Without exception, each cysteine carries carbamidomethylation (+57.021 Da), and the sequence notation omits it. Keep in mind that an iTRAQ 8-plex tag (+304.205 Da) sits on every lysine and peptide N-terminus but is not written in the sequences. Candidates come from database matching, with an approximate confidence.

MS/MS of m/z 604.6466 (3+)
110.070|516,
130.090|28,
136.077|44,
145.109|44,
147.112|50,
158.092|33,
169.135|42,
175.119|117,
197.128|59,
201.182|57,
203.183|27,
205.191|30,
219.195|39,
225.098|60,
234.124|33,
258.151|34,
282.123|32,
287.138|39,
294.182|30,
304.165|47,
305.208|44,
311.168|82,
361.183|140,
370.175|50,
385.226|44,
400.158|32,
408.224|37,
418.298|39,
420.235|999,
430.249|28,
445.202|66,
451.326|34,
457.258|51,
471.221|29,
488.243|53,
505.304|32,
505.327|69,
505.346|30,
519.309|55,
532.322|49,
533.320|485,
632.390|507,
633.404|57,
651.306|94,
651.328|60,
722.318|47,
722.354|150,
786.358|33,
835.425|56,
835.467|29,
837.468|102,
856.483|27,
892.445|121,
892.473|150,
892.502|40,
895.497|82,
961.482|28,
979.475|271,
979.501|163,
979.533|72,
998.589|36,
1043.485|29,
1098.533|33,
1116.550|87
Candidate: DIVHSGLAYTM[Oxidation]ER
ID confidence: high
Alternatives: none
Mods: oxidation on M11; Formula: C71[13C]7H126N21[15N]O25S; Theoretical neutral mass: 1810.9190 Da; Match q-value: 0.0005; From protein: Glutamate dehydrogenase 1, mitochondrial (GLUD1, A0ABI7WMV6); Residues: 511-523; Taxon: Felis catus; Order taken from the database: A8-M11
Fragment assignments:
* 110.070 = immonium H
* 136.077 = immonium Y
* 158.092 = y1-NH3
* 175.119 = y1
* 225.098 = int. HS
* 287.138 = y2-NH3
* 304.165 = y2
* 385.226 = b4++
* 420.235 = b1
* 457.258 = b6++
* 488.243 = y4-CH4SO
* 505.327 = a2
* 533.320 = b2
* 632.390 = b3
* 651.306 = y5-CH4SO
* 786.358 = y6
* 835.425 = y7-CH4SO
* 856.483 = b5
* 895.497 = b6-H2O
* 1043.485 = y9

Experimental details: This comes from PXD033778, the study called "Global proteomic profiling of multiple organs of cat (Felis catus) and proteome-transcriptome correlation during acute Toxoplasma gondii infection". Taxon: Felis catus. Conditions of this sample: time: 7 days post-infection. Enzymatic digestion was performed using trypsin. Instrument: TripleTOF 5600.